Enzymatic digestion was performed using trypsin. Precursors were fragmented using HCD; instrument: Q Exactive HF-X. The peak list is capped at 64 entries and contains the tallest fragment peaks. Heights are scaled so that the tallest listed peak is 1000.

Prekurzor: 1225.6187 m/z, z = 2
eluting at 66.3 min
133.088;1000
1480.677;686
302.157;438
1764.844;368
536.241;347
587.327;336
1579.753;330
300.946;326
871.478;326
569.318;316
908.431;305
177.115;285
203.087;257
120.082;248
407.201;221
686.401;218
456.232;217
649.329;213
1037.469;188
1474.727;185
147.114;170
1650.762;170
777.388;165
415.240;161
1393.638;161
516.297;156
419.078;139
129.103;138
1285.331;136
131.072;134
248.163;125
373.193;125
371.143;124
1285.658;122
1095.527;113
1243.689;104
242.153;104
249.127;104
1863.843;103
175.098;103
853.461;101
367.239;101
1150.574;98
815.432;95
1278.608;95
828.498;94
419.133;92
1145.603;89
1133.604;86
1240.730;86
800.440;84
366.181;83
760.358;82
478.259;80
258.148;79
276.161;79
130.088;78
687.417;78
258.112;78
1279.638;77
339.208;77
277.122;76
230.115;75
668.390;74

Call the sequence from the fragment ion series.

Since the precursor at m/z 1225.6187 has charge 2+, its neutral mass is 2449.223 Da.

Stepping through the y ions from the C-terminus, beginning from water plus a proton (19.018):
y1 147.114: +128.096 = K
y2 276.161: +129.047 = E
y3 407.201: +131.040 = M
y4 536.241: +129.040 = E
y5 649.329: +113.088 = L/I
y6 777.388: +128.059 = Q
y7 908.431: +131.043 = M
y8 1037.469: +129.038 = E
y10 1278.608: +241.139 = a gap that fits L/I + Q (order open)
y11 1393.638: +115.030 = D
y12 1480.677: +87.039 = S
y13 1579.753: +99.076 = V
y15 1764.844: +185.091 = a gap that fits A + N, or G + Q (order open)
Remainder from the last y ion to MH+: 685.39 = a gap that this step does not resolve

For the b series, read from the N-terminus and start from a proton (1.007):
b2 203.087: +202.080 = a gap that fits A + M, or T + T (order open)
b3 302.157: +99.070 = V
b4 415.240: +113.083 = L/I
b5 516.297: +101.057 = T
b6 587.327: +71.030 = A
b7 686.401: +99.074 = V
b8 800.440: +114.039 = N
b9 871.478: +71.038 = A

Reading, N- to C-terminus: [202.080]VLTAVNAVSD[241.139]EMQLEMEK (unresolved stretches are given as masses). Leu and Ile weigh the same, so both are written L.

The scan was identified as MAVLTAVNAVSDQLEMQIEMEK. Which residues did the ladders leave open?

Gap 202.080 -> MA (202.078)
Gap 241.139 -> QL (241.143)
Calculated mass 2449.190 Da; observed 2449.223 Da.

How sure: 0.99
Ion assignments: y1 147.11 | y2 276.16 | y3 407.20 | y4 536.24 | y5 649.33 | y6 777.39 | y7 908.43 | y8 1037.47 | y9 1150.57 | y10 1278.61 | y11 1393.64 | y12 1480.68 | y13 1579.75 | y14 1650.76 | y15 1764.84 | b2 203.09 | b3 302.16 | b4 415.24 | b5 516.30 | b6 587.33 | b7 686.40 | b8 800.44 | b9 871.48 | y1-18 129.10 | y1-17 130.09 | y2-18 258.15 | y6-17 760.36 | b6-18 569.32 | b7-18 668.39 | b9-18 853.46 | int. QL 242.15 | int. MQI 373.19